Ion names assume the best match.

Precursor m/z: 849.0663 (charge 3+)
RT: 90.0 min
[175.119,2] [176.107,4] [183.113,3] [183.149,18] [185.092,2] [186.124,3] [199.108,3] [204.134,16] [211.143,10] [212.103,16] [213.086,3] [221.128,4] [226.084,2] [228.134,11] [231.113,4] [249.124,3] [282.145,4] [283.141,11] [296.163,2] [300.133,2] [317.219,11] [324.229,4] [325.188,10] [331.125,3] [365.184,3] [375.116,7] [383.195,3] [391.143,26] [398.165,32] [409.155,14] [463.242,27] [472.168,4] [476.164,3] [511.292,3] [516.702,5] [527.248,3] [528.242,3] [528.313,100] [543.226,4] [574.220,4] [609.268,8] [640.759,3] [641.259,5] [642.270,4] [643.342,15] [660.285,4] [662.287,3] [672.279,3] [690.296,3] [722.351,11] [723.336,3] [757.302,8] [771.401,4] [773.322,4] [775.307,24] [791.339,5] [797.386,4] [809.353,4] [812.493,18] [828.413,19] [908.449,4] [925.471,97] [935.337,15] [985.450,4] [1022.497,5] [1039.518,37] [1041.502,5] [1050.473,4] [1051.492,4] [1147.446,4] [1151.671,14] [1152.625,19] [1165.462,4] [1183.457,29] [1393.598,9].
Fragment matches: 204.13 y2, 317.22 y3, 528.31 y5, 643.34 y6, 771.40 y7, 925.47 y9, 463.24 y9(2+), 1039.52 y10, 249.12 b2, 409.16 b3, 809.35 b7, 1183.46 b11, 1393.60 b13, 186.12 y2-18, 511.29 y5-17, 908.45 y9-17, 1022.50 y10-17, 231.11 b2-18, 391.14 b3-18, 690.30 b6-18, 791.34 b7-18, 221.13 a2, 183.15 PI-28 internal, 185.09 DP-28 internal, 199.11 PT internal, 211.14 PI internal, 212.10 NP internal, 213.09 DP internal, 228.13 IN internal, 283.14 PGQ internal, 324.23 PII internal, 325.19 INP internal, 375.12 GSDD internal, 398.17 PGQD internal
Match: FTC(cam)PTTTGSDDPIINPGQDPNLGK (confidence 99%)
Modifications: carbamidomethylation on C3
Theoretical neutral mass: 2544.1802 Da
Precursor error: -1.2 ppm
Explained intensity: 69%
Bond coverage: 12 of 23
Neutral mass: 2544.177 Da
Residues the ladder does not order: F1-T2, P4-T7, G8-D11, P12-I13, P16-G17, P20-N21, G23-K24

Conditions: Species: Glycine max. The peptides result from digestion with trypsin. Tandem mass spectra were obtained on Q Exactive HF.